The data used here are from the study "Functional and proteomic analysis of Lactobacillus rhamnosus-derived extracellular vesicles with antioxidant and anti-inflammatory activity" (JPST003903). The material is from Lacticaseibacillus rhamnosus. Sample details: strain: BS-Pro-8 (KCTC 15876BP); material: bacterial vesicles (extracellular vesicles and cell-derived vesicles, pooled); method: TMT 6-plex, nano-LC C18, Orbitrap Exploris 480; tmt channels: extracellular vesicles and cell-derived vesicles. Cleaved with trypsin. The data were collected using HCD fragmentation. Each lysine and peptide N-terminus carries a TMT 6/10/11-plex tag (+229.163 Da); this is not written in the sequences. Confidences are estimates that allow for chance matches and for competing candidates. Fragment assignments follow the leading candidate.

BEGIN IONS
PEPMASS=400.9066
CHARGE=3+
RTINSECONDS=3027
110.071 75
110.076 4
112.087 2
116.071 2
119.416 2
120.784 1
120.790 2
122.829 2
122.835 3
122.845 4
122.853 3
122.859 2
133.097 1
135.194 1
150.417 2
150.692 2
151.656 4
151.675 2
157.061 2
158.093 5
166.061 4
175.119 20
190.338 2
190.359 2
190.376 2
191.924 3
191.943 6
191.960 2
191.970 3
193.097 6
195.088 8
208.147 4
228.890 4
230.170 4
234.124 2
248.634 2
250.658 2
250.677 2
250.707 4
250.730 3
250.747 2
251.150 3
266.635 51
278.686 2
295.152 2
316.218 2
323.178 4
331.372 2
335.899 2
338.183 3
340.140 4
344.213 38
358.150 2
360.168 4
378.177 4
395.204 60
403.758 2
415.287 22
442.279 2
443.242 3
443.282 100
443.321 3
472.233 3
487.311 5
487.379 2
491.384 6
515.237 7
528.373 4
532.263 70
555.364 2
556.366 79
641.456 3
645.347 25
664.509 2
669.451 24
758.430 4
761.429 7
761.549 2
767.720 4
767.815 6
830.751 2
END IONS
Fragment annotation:
| m/z | ion |
|---|---|
| 175.119 | y1 |
| 338.183 | y2 |
| 395.204 | y3 |
| 532.263 | y4 |
| 266.635 | y4 2+ |
| 645.347 | y5 |
| 323.178 | y5 2+ |
| 758.430 | y6 |
| 344.213 | b1 |
| 443.282 | b2 |
| 556.366 | b3 |
| 669.451 | b4 |
| 403.758 | b5 2+ |
| 158.093 | y1-NH3 |
| 378.177 | y3-NH3 |
| 515.237 | y4-NH3 |
| 316.218 | a1 |
| 415.287 | a2 |
| 528.373 | a3 |
| 641.456 | a4 |
| 195.088 | int HG |
| 251.150 | int IH |
| 358.150 | int HGY |
| 110.071 | imm. H |
| 112.087 | imm. R-NH3 |
| 230.170 | cleaved tag |
Top hit: NVLIHGYR (confident)
Modifications: only the fixed ones
Theoretical neutral mass: 1199.6978 Da
Mass error: +0.2 ppm
Precursor neutral mass: 1199.698 Da